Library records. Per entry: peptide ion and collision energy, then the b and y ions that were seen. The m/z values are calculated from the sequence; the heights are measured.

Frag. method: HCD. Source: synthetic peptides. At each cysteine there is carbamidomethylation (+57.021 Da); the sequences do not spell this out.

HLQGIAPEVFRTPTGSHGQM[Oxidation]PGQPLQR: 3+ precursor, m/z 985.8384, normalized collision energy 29
251.150 ... 1000 = b2
1353.182 ... 560 = y25++
1204.100 ... 294 = y22++
1168.582 ... 265 = y21++
1289.153 ... 250 = y24++
620.352 ... 239 = b6
549.314 ... 214 = b5
379.209 ... 129 = b3
1409.724 ... 100 = y26++
175.119 ... 93 = y1
436.230 ... 87 = b4
795.447 ... 87 = y7
513.314 ... 76 = y4
1055.534 ... 61 = y19++
1264.621 ... 45 = y11
943.487 ... 44 = b18++
1260.642 ... 37 = y23++

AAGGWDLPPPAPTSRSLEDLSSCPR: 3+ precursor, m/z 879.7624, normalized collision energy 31
983.986 ... 1000 = y18++
935.460 ... 190 = y17++
1040.528 ... 113 = y19++
719.350 ... 95 = y6
1098.042 ... 78 = y20++
886.933 ... 68 = y16++
175.119 ... 53 = y1
558.231 ... 46 = b6
671.315 ... 44 = b7
802.888 ... 38 = y14++
443.204 ... 31 = b5
838.407 ... 21 = y15++
257.124 ... 20 = b4
834.377 ... 18 = y7
1103.542 ... 16 = b22++
962.473 ... 16 = b10
272.172 ... 15 = y2
1191.081 ... 15 = y21++
1076.504 ... 13 = y9
1163.536 ... 13 = y10
781.392 ... 12 = b16++
143.081 ... 11 = b2
963.420 ... 10 = y8
582.272 ... 10 = y10++
1318.643 ... 10 = b14

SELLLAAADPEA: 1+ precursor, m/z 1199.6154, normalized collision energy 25
698.408 ... 1000 = b7
884.472 ... 816 = b9
627.371 ... 800 = b6
769.445 ... 685 = b8
556.334 ... 630 = b5
443.250 ... 501 = b4
316.150 ... 431 = y3
644.289 ... 257 = y7
330.166 ... 201 = b3
573.251 ... 152 = y6
431.177 ... 121 = y4
757.373 ... 106 = y8
1110.568 ... 67 = b11

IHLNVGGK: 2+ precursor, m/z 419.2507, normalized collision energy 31
362.709 ... 1000 = y7++
587.351 ... 427 = y6
251.150 ... 359 = b2
474.267 ... 135 = y5
147.113 ... 120 = y1
261.156 ... 110 = y3
724.410 ... 78 = y7
204.134 ... 70 = y2
360.224 ... 68 = y4
364.234 ... 51 = b3
478.277 ... 17 = b4